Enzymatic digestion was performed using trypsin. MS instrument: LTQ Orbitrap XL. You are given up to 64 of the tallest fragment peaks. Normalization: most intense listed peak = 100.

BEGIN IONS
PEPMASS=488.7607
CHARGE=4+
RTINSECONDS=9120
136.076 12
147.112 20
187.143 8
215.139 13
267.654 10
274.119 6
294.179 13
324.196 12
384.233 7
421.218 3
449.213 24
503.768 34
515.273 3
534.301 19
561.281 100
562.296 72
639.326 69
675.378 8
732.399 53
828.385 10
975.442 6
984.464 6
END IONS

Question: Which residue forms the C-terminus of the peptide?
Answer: Lysine, written K.

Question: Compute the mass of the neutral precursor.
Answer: Mass (neutral) 1951.014 Da, computed as (m/z − 1.00728) × 4.

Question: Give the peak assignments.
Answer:
- 147.112: y1
- 294.179: y2
- 503.768: y9++
- 561.281: y10++
- 639.326: y12++
- 449.213: b3
- 562.296: b4
- 675.378: b5
- 732.399: b6
- 421.218: a3
- 534.301: a4
- 136.076: imm. Y

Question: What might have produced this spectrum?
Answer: YRELLGVDAERVEGAFK, probability 99%

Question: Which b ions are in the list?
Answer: b3, b4, b5 and b6.

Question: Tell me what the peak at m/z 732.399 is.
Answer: The annotation at m/z 732.399 is b6, which stands for the first 6 residues (YRELLG), charge 1+.

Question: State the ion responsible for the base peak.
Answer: The signal at m/z 561.281 is annotated y10++: the last 10 residues (DAERVEGAFK), charge 2+.